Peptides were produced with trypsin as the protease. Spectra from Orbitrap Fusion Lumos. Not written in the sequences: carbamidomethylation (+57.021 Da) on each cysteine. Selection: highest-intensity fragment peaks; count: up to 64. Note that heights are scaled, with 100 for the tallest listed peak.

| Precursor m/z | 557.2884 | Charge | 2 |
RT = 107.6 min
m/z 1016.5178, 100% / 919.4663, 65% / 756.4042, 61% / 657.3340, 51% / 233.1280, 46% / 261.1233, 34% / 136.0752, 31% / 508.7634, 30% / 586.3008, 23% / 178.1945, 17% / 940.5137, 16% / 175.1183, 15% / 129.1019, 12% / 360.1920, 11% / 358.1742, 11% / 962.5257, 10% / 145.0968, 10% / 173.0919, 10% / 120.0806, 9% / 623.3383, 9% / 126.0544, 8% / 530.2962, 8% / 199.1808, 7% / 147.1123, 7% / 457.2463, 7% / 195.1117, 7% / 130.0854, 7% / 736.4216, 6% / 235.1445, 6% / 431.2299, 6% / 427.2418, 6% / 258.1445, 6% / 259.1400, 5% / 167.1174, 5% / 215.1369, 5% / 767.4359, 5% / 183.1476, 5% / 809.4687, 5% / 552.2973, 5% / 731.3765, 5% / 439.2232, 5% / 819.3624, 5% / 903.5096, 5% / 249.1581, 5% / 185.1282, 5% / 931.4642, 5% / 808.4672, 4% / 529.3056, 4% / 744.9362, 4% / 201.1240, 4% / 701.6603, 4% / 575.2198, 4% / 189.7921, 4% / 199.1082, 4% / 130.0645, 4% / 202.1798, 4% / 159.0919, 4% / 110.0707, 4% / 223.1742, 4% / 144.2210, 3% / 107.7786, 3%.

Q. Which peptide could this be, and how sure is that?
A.
1. PPYVAYFTR 99%

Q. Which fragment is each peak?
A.
  1016.5178 y8
  919.4663 y7
  756.4042 y6
  657.3340 y5
  233.1280 internal PY-CO
  261.1233 internal PY
  136.0752 imm Y
  508.7634 y8(2+)
  586.3008 y4
  175.1183 y1
  360.1920 internal PYV
  358.1742 b3
  120.0806 imm F
  457.2463 b4
  195.1117 b2
  431.2299 internal PYVA
  259.1400 y2-NH3
  167.1174 a2

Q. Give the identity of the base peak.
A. The peak at m/z 1016.5178 belongs to y8, i.e. the last 8 residues (PYVAYFTR), charge 1+.

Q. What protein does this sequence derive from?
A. Protein C-mannosyl-transferase DPY19L3 (DPY19L3, Q6ZPD9), residues 692 to 700.